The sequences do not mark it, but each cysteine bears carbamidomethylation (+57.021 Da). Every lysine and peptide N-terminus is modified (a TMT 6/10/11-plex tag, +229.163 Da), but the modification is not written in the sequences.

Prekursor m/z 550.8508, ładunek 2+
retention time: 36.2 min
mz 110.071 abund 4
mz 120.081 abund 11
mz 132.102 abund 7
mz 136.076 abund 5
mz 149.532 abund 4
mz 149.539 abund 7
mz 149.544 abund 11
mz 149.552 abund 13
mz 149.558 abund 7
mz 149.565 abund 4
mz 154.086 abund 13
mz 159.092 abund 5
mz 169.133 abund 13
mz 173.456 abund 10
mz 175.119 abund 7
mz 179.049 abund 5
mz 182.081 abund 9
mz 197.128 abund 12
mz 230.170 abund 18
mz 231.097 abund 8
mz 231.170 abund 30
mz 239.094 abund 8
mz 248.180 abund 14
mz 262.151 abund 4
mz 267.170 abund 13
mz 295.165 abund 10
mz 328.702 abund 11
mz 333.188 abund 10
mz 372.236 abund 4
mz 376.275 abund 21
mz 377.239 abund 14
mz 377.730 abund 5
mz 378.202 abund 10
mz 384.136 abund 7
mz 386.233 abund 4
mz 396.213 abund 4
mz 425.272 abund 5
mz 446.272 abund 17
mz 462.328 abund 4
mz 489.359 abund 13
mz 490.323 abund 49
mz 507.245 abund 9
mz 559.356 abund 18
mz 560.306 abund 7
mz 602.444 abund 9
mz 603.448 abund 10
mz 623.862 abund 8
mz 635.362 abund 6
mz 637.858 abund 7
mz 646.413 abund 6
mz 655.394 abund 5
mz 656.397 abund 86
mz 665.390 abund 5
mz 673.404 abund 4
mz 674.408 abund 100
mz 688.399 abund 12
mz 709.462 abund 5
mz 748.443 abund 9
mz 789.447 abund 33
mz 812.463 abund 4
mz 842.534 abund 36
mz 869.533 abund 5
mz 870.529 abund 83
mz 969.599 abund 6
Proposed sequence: FLPSPVVI (0.95)
Modified residues: only the fixed ones; Chemical formula: C52[13C]4H90N9[15N]O12; Backbone bonds with an ion: 5 of 7; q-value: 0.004; Source protein: Cullin-3 (CUL3, Q13618); Protein's organism: Homo sapiens; Neutral mass: 1099.687 Da; Cleavage: one end was not made by the enzyme; Stretches of unproven order: P3-S4, P5-V6
What each peak is:
mz 110.071 abund 4 (?)
mz 120.081 abund 11 (Imm-F)
mz 132.102 abund 7 (y1)
mz 136.076 abund 5 (?)
mz 149.532 abund 4 (?)
mz 149.539 abund 7 (?)
mz 149.544 abund 11 (?)
mz 149.552 abund 13 (?)
mz 149.558 abund 7 (?)
mz 149.565 abund 4 (?)
mz 154.086 abund 13 (?)
mz 159.092 abund 5 (?)
mz 169.133 abund 13 (internal PV-CO)
mz 173.456 abund 10 (?)
mz 175.119 abund 7 (?)
mz 179.049 abund 5 (?)
mz 182.081 abund 9 (?)
mz 197.128 abund 12 (internal PV)
mz 230.170 abund 18 (whole tag)
mz 231.097 abund 8 (?)
mz 231.170 abund 30 (y2)
mz 239.094 abund 8 (?)
mz 248.180 abund 14 (?)
mz 262.151 abund 4 (?)
mz 267.170 abund 13 (?)
mz 295.165 abund 10 (?)
mz 328.702 abund 11 (?)
mz 333.188 abund 10 (?)
mz 372.236 abund 4 (?)
mz 376.275 abund 21 (?)
mz 377.239 abund 14 (b1)
mz 377.730 abund 5 (?)
mz 378.202 abund 10 (?)
mz 384.136 abund 7 (?)
mz 386.233 abund 4 (?)
mz 396.213 abund 4 (?)
mz 425.272 abund 5 (?)
mz 446.272 abund 17 (?)
mz 462.328 abund 4 (a2)
mz 489.359 abund 13 (?)
mz 490.323 abund 49 (b2)
mz 507.245 abund 9 (?)
mz 559.356 abund 18 (?)
mz 560.306 abund 7 (?)
mz 602.444 abund 9 (?)
mz 603.448 abund 10 (?)
mz 623.862 abund 8 (?)
mz 635.362 abund 6 (?)
mz 637.858 abund 7 (?)
mz 646.413 abund 6 (a4)
mz 655.394 abund 5 (?)
mz 656.397 abund 86 (b4-H2O)
mz 665.390 abund 5 (?)
mz 673.404 abund 4 (?)
mz 674.408 abund 100 (b4)
mz 688.399 abund 12 (?)
mz 709.462 abund 5 (?)
mz 748.443 abund 9 (?)
mz 789.447 abund 33 (?)
mz 812.463 abund 4 (?)
mz 842.534 abund 36 (a6)
mz 869.533 abund 5 (?)
mz 870.529 abund 83 (b6)
mz 969.599 abund 6 (b7)

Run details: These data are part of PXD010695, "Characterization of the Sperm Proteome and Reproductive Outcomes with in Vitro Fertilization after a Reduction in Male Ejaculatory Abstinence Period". Sampled organism(s): Homo sapiens. Sample details: material: sperm from semen; clinical group: normal. Peptides were generated by digestion with trypsin. The spectra come from Orbitrap Fusion, and fragmentation was by HCD.